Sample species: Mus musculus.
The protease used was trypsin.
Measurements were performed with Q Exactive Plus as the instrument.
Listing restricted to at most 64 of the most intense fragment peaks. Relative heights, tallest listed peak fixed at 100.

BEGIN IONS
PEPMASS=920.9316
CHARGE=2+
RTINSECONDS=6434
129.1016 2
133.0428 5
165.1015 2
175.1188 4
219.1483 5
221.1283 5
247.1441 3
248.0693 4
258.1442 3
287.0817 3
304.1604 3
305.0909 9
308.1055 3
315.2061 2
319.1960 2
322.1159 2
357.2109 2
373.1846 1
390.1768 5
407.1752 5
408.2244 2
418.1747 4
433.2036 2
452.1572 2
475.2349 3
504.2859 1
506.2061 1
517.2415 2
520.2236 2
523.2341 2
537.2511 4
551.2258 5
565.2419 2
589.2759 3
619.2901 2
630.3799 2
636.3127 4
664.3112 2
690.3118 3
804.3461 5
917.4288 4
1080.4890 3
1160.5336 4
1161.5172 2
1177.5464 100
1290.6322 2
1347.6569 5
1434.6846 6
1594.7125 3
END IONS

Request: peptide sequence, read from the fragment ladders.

The 2+ precursor ion, m/z 920.9316, has neutral mass 1839.849 Da.

y ladder from the C-terminus, baseline water + proton = 19.018:
y1 175.1188: +156.1010 = R
y2 304.1604: +129.0416 = E
y3 433.2036: +129.0432 = E
y5 690.3118: +257.1082 = a gap, perhaps A + W, or E + Q
y6 804.3461: +114.0343 = N
y7 917.4288: +113.0827 = L/I
y8 1080.4890: +163.0602 = Y
y9 1177.5464: +97.0574 = P
y10 1290.6322: +113.0858 = L/I
y11 1347.6569: +57.0247 = G
y12 1434.6846: +87.0277 = S
y13 1594.7125: +160.0279 = C(+57.02)
Spacing between the final y ion and MH+: 246.14 = a gap, perhaps F + V

b ladder, read from the N-terminal end, beginning with a proton (1.007):
b2 247.1441: +246.1368 = a gap, perhaps F + V
b3 407.1752: +160.0311 = C(+57.02)
b5 551.2258: +144.0506 = a gap, perhaps G + S
b6 664.3112: +113.0854 = L/I

These steps get as far as [246.1368 Da]C[Carbamidomethyl]SGLPYLN[257.1082 Da]EER, leaving the gaps open. I and L are not distinguished.

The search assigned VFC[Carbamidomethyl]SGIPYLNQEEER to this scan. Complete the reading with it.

- VF: calculated 246.137, observed 246.1368
- QE: calculated 257.101, observed 257.1082
Peptide mass: 1839.846 Da (calculated).

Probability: 0.99
Fragment matches:
| m/z | ion |
|---|---|
| 133.0428 | Imm-C(cam) |
| 175.1188 | y1 |
| 219.1483 | a2 |
| 247.1441 | b2 |
| 248.0693 | internal C[Carbamidomethyl]S |
| 258.1442 | internal SGI |
| 287.0817 | internal C[Carbamidomethyl]SG-H2O |
| 304.1604 | y2 |
| 305.0909 | internal C[Carbamidomethyl]SG |
| 308.1055 | internal FC[Carbamidomethyl] |
| 407.1752 | b3 |
| 418.1747 | internal C[Carbamidomethyl]SGI |
| 433.2036 | y3 |
| 452.1572 | internal FC[Carbamidomethyl]SG |
| 523.2341 | a5 |
| 551.2258 | b5 |
| 589.2759 | y9^2 |
| 636.3127 | a6 |
| 664.3112 | b6 |
| 690.3118 | y5 |
| 804.3461 | y6 |
| 917.4288 | y7 |
| 1080.4890 | y8 |
| 1177.5464 | y9 |
| 1290.6322 | y10 |
| 1347.6569 | y11 |
| 1434.6846 | y12 |
| 1594.7125 | y13 |